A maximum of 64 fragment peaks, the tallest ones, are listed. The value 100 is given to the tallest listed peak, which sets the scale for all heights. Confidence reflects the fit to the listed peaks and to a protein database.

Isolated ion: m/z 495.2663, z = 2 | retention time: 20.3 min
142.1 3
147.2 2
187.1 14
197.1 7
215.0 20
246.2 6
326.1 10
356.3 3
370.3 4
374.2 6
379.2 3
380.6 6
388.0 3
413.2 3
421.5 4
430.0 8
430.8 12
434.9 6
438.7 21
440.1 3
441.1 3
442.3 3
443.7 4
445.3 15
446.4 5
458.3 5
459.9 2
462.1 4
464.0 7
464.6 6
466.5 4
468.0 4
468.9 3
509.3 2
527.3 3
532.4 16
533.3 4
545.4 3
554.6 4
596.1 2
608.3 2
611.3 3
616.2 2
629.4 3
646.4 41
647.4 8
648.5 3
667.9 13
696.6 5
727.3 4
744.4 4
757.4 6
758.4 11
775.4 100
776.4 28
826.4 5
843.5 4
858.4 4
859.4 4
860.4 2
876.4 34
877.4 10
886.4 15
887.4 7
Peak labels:
* 147.2 = y1 +K
* 246.2 = y2 +V
* 374.2 = y3 +Q
* 445.3 = y4 +A
* 532.4 = y5 +S
* 646.4 = y6 +N
* 775.4 = y7 +E
* 876.4 = y8 +T
* 438.7 = y8 2+
* 215.0 = b2 +IT
* 458.3 = b4 +EN
* 545.4 = b5 +S
* 744.4 = b7 +AQ
* 843.5 = b8 +V
* 356.3 = y3-H2O
* 757.4 = y7-H2O
* 758.4 = y7-NH3
* 858.4 = y8-H2O
* 859.4 = y8-NH3
* 197.1 = b2-H2O
* 326.1 = b3-H2O
* 527.3 = b5-H2O
* 727.3 = b7-NH3
* 826.4 = b8-NH3
* 187.1 = a2
* 446.4 = y4 iso1
* 533.3 = y5 iso1
* 647.4 = y6 iso1
* 776.4 = y7 iso1
* 860.4 = y8-NH3 iso1
* 877.4 = y8 iso1
Possible peptides:
1. ITENSAQVK [0.99]
Modified residues: none
Molecular formula: C41H72N12O16
Theoretical neutral mass: 988.5189 Da
Mass error: -0.9 ppm
Intensity explained: 72%
Backbone bonds with an ion: 8 of 8
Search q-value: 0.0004
Source protein: 5'-nucleotidase (ushA, Q5ZZQ6)
Organism: Mesomycoplasma hyopneumoniae

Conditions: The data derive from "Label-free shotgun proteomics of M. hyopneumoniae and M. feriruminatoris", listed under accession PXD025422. Organisms in this study: Mesomycoplasma hyopneumoniae 232 and Mycoplasma feriruminatoris. The sample: strain: 232; material: cells; medium: Hayflick medium without glucose with 0.5% sodium pyruvate; time: 48 h growth. Digestion: trypsin. Mass spectrometer LTQ Orbitrap Velos, fragmentation CID. Fragments were measured at unit resolution, so match them within 0.5 m/z.